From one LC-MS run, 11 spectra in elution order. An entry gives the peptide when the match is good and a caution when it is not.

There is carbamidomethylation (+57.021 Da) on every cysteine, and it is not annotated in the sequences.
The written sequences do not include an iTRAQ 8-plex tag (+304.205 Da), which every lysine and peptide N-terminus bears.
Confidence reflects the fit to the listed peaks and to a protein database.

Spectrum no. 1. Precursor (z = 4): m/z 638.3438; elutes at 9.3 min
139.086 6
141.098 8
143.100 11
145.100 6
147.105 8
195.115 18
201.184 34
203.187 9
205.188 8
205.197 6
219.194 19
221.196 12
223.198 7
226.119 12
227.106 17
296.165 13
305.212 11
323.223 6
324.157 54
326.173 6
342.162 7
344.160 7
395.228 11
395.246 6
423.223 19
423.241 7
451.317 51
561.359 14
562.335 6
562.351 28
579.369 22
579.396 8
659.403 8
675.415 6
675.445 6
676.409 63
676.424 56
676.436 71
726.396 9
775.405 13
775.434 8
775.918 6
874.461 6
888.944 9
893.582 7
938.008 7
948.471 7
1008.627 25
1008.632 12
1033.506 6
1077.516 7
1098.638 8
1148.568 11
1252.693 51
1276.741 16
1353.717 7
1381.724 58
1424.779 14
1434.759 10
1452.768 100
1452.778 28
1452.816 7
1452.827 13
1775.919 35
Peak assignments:
m/z 451.317: y(1)
m/z 579.369: y(2)
m/z 676.424: y(3)
m/z 1098.638: y(7)
m/z 1008.632: b(4)
m/z 1252.693: b(6)
m/z 1381.724: b(7)
m/z 1452.778: b(8)
m/z 775.434: b(9)²⁺
m/z 1775.919: b(11)
m/z 938.008: b(12)²⁺
m/z 561.359: y(2)-H2O
m/z 562.351: y(2)-NH3
m/z 659.403: y(3)-NH3
m/z 1434.759: b(8)-H2O
m/z 1424.779: a(8)
m/z 423.223: PPEV internal
m/z 305.212: cleaved tag
Top hit: GKVDEDEAPPEVPQK [0.99]
Molecular formula: C91[13C]21H184N27[15N]3O36
Error: -25.2 ppm
Observed mass: 2549.346 Da
Residues the ladder does not order: G1-D4, E5-D6, P10-E11

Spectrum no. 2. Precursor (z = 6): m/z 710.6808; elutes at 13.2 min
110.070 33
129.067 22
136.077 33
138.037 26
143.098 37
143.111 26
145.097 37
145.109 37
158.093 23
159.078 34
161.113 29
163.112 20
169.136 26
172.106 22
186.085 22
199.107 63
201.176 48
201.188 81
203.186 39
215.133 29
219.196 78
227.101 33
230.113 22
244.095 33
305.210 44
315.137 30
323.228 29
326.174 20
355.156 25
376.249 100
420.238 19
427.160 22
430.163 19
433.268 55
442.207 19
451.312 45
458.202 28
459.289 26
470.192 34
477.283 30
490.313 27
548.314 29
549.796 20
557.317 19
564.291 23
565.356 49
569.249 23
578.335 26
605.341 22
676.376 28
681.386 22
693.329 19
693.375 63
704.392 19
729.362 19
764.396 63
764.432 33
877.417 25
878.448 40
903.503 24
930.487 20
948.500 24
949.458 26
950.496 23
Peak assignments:
m/z 451.312: y(1)
m/z 565.356: y(2)
m/z 376.249: b(1)
m/z 578.335: b(3)
m/z 693.375: b(4)
m/z 764.396: b(5)
m/z 878.448: b(6)
m/z 948.500: y(11)-NH3²⁺
m/z 459.289: b(2)-H2O
m/z 230.113: TGA internal
m/z 355.156: PEAG internal
m/z 305.210: cleaved tag
Top hit: ATTDANATTGADAAGENGVPEAGDKPVQMETDNK [0.60]
Observed mass: 4258.041 Da

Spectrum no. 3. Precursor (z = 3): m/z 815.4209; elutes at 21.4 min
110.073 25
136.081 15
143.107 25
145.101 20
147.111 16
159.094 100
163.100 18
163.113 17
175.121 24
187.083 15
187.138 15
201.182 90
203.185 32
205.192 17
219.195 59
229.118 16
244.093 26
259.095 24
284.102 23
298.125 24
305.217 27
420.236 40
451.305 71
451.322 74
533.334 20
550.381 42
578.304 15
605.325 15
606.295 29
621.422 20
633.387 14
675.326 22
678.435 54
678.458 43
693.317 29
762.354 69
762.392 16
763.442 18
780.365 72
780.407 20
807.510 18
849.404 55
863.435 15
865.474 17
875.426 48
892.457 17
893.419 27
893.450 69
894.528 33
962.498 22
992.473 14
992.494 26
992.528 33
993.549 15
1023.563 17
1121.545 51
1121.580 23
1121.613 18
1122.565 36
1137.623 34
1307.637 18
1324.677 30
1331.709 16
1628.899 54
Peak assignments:
m/z 451.322: y(1)
m/z 550.381: y(2)
m/z 621.422: y(3)
m/z 678.435: y(4)
m/z 894.528: y(6)
m/z 1023.563: y(7)
m/z 1137.623: y(8)
m/z 420.236: b(1)
m/z 606.295: b(3)
m/z 780.365: b(5)
m/z 893.450: b(6)
m/z 992.528: b(7)
m/z 1121.580: b(8)
m/z 1307.637: b(9)
m/z 675.326: b(4)-H2O
m/z 762.354: b(5)-H2O
m/z 875.426: b(6)-H2O
m/z 578.304: a(3)
m/z 229.118: VE internal
m/z 244.093: NE internal
m/z 159.094: immonium W
Top hit: DGESSIVEWNESEGAVK [0.99]
Molecular formula: C91[13C]14H166N26[15N]2O38
Error: +3.3 ppm
Observed mass: 2443.241 Da
Residues the ladder does not order: G2-E3, S12-E13

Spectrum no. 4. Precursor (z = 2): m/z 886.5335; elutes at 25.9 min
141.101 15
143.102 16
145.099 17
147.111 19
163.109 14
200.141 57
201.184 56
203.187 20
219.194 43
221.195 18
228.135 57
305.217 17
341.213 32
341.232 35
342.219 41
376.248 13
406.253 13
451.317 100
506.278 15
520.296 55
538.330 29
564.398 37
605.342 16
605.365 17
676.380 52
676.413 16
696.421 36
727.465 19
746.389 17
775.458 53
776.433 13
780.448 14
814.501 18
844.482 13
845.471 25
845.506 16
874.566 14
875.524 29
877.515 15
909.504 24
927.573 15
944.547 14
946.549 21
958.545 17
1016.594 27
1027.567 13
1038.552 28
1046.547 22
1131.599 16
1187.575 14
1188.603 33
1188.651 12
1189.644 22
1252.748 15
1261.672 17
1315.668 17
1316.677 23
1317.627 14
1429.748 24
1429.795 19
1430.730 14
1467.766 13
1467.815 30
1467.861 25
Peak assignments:
m/z 451.317: y(1)
m/z 564.398: y(2)
m/z 727.465: y(3)
m/z 814.501: y(4)
m/z 927.573: y(5)
m/z 1252.748: y(8)
m/z 406.253: b(1)
m/z 520.296: b(2)
m/z 746.389: b(4)
m/z 845.471: b(5)
m/z 958.545: b(6)
m/z 1027.567: b(7)-H2O
m/z 877.515: parent-H2O²⁺
Top hit: TNPEVLSYLK [0.99]
Molecular formula: C67[13C]14H134N18[15N]2O23
Error: +10.3 ppm
Observed mass: 1771.052 Da
Residues the ladder does not order: P3-E4

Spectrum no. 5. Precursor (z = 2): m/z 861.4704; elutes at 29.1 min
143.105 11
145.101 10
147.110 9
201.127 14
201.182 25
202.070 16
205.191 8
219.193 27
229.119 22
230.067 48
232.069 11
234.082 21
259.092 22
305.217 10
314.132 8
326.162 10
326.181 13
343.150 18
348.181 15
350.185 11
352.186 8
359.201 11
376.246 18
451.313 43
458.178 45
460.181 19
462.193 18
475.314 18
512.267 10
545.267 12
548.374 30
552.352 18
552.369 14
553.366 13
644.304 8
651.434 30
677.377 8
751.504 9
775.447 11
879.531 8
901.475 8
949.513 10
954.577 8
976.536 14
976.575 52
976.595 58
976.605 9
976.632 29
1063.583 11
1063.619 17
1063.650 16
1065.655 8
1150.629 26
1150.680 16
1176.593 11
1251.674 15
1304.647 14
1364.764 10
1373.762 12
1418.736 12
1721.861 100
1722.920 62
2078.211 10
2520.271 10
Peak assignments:
m/z 359.201: y(3)
m/z 545.267: y(5)
m/z 1304.647: y(12)
m/z 475.314: b(2)
m/z 644.304: y(12)-NH3²⁺
Top hit: LGNLNFVDADSPR [0.65]
Observed mass: 1720.926 Da

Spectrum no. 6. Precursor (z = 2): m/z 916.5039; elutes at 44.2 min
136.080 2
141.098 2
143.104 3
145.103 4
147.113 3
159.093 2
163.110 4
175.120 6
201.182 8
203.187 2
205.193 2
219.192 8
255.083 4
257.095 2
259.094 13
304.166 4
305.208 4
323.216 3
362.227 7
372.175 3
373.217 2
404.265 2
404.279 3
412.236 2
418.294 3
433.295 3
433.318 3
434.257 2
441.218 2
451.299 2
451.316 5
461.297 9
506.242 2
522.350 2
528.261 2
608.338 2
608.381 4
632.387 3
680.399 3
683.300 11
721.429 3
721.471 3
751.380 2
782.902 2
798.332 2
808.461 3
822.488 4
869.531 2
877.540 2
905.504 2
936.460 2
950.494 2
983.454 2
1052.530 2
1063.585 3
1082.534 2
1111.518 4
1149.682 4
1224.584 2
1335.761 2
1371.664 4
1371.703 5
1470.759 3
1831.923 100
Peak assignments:
m/z 175.120: y(1)
m/z 304.166: y(2)
m/z 683.300: y(5)
m/z 798.332: y(6)
m/z 1111.518: y(9)
m/z 1371.664: y(11)
m/z 1470.759: y(12)
m/z 362.227: b(1)
m/z 461.297: b(2)
m/z 608.381: b(3)
m/z 822.488: b(5)
m/z 1149.682: b(8)
Top hit: GVFITIVDYSEER [0.99]
Molecular formula: C76[13C]7H130N19[15N]O26
Error: +14.3 ppm
Observed mass: 1830.993 Da
Residues the ladder does not order: I6-V7, Y9-E11

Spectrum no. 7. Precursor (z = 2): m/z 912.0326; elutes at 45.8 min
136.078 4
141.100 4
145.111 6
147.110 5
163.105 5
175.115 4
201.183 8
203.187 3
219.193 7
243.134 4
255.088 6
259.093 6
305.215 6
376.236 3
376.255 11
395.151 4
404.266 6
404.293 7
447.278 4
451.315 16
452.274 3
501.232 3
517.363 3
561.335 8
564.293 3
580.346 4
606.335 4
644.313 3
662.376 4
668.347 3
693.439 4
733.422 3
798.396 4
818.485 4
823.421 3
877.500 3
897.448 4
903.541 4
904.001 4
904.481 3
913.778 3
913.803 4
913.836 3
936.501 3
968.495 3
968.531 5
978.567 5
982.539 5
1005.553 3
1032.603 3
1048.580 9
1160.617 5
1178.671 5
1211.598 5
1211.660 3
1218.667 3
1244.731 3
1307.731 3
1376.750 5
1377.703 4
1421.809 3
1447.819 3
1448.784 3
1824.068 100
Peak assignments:
m/z 606.335: y(5)
m/z 818.485: y(7)
m/z 1048.580: y(9)
m/z 1376.750: y(12)
m/z 376.255: b(1)
m/z 561.335: b(3)
m/z 662.376: b(4)
m/z 1005.553: b(7)
m/z 305.215: cleaved tag
Top hit: AANTLTEVLFLGNR [0.90]
Molecular formula: C74[13C]7H135N22[15N]O24
Error: +13.8 ppm
Observed mass: 1822.051 Da
Residues the ladder does not order: T6-E7, V8-L9, F10-R14

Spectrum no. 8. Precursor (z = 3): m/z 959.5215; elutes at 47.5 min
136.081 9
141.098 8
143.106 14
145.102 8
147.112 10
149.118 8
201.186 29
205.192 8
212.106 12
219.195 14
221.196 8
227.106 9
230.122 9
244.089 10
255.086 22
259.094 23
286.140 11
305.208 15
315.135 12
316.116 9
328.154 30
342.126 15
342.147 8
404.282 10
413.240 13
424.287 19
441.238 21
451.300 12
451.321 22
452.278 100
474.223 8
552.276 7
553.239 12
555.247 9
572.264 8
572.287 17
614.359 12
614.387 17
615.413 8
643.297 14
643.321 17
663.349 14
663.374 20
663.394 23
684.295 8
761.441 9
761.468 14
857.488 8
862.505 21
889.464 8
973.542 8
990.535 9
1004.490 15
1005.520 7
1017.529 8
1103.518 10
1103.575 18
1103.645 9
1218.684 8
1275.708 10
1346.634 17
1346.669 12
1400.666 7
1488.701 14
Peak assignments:
m/z 451.321: y(1)
m/z 614.387: y(2)
m/z 761.441: y(3)
m/z 862.505: y(4)
m/z 1103.645: y(6)
m/z 1218.684: y(7)
m/z 1275.708: y(8)
m/z 452.278: b(1)
m/z 663.374: b(3)
m/z 889.464: b(5)
m/z 1004.490: b(6)
m/z 1103.575: b(7)
m/z 1346.669: b(9)
m/z 1488.701: b(11)
m/z 973.542: y(5)-NH3
m/z 1400.666: b(10)-NH3
m/z 424.287: a(1)
m/z 286.140: IGD internal
m/z 555.247: PEDVN internal
Top hit: FPNPEDVNEAAIGDLQTFYK [0.99]
Molecular formula: C117[13C]14H198N30[15N]2O40
Error: +19.9 ppm
Observed mass: 2875.543 Da
Residues the ladder does not order: P2-N3, P4-E5, N8-E9, L15-Q16

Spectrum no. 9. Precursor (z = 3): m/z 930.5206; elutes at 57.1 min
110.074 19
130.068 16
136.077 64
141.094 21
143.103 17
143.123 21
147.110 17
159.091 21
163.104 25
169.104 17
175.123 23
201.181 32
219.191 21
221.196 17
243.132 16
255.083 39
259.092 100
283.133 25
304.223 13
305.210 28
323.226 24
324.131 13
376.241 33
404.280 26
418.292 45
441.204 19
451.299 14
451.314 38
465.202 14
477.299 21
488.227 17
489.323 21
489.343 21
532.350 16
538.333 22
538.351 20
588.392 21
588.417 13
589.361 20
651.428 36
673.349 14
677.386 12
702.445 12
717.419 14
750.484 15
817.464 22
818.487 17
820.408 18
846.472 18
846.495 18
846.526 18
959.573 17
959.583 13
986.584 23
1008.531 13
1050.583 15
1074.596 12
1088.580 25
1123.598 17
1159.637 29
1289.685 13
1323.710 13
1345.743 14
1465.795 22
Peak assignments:
m/z 451.314: y(1)
m/z 538.351: y(2)
m/z 651.428: y(3)
m/z 489.343: b(2)
m/z 588.392: b(3)
m/z 846.495: b(5)
m/z 959.573: b(6)
m/z 1159.637: b(8)
m/z 818.487: a(5)
m/z 305.210: cleaved tag
Top hit: ALVEELEAEGIDTSFMVISK [0.90]
Molecular formula: C110[13C]14H205N27[15N]2O40S
Error: +13.3 ppm
Observed mass: 2788.540 Da
Residues the ladder does not order: A1-L2, E7-A8, E9-V17

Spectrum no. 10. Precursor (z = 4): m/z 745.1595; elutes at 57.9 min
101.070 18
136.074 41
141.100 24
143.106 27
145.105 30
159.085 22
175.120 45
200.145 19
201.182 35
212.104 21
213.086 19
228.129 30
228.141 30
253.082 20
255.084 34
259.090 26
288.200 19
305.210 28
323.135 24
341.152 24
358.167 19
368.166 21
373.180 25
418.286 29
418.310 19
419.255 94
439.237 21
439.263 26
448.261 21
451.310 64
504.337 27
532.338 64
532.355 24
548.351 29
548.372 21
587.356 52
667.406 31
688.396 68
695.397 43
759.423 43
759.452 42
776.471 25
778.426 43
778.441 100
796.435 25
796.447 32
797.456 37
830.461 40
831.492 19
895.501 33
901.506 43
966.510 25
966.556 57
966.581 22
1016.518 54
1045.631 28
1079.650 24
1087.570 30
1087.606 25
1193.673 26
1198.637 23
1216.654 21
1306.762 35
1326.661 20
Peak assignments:
m/z 175.120: y(1)
m/z 288.200: y(2)
m/z 587.356: y(5)
m/z 688.396: y(6)
m/z 759.423: y(7)
m/z 830.461: y(8)
m/z 901.506: y(9)
m/z 1016.518: y(10)
m/z 1087.570: y(11)
m/z 419.255: b(1)
m/z 532.338: b(2)
m/z 695.397: b(3)
m/z 796.447: b(4)
m/z 966.556: b(6)
m/z 1079.650: b(7)
m/z 1193.673: b(8)
m/z 1306.762: b(9)
m/z 1326.661: y(13)-NH3
m/z 778.441: b(4)-H2O
m/z 504.337: a(2)
m/z 667.406: a(3)
m/z 101.070: immonium Q
m/z 136.074: immonium Y
m/z 305.210: cleaved tag
Top hit: NLYTVAINLVQTQQADAAATAEVLR [0.99]
Molecular formula: C123[13C]7H217N36[15N]O42
Error: -3.3 ppm
Observed mass: 2976.609 Da
Residues the ladder does not order: V5-A6, V10-Q14, A21-V23

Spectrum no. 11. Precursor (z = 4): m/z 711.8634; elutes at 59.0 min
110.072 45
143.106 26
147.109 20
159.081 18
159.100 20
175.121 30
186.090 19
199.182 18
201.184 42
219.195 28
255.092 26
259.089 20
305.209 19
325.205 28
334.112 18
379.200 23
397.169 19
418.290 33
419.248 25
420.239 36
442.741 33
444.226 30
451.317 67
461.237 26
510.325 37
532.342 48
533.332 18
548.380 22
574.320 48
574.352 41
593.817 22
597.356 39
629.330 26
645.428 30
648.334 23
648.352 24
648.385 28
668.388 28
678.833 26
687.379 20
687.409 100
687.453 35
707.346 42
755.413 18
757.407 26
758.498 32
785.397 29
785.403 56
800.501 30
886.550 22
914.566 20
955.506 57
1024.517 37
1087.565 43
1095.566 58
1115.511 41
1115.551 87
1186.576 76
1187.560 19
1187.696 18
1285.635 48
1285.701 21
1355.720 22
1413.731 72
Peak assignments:
m/z 175.121: y(1)
m/z 461.237: y(4)
m/z 574.320: y(5)
m/z 687.409: y(6)
m/z 800.501: y(7)
m/z 418.290: b(1)
m/z 533.332: b(2)
m/z 648.352: b(3)
m/z 785.403: b(4)
m/z 442.741: b(5)²⁺
m/z 955.506: b(6)
m/z 1115.551: b(7)
m/z 1186.576: b(8)
m/z 1285.635: b(9)
m/z 678.833: b(10)²⁺
m/z 1413.731: b(11)
m/z 707.346: b(11)²⁺
m/z 444.226: y(4)-NH3
m/z 757.407: a(4)
m/z 110.072: immonium H
m/z 305.209: cleaved tag
Top hit: IDDHVACAVAGIMSDANILINTAR [0.99]
Molecular formula: C113[13C]7H202N35[15N]O39S2
Error: -11.6 ppm
Observed mass: 2843.424 Da
Residues the ladder does not order: I12-N17, N21-A23

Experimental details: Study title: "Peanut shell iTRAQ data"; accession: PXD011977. Source organism: Arachis hypogaea. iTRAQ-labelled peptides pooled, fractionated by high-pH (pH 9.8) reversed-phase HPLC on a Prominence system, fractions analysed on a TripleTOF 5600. Digest: trypsin. Spectra from TripleTOF 5600.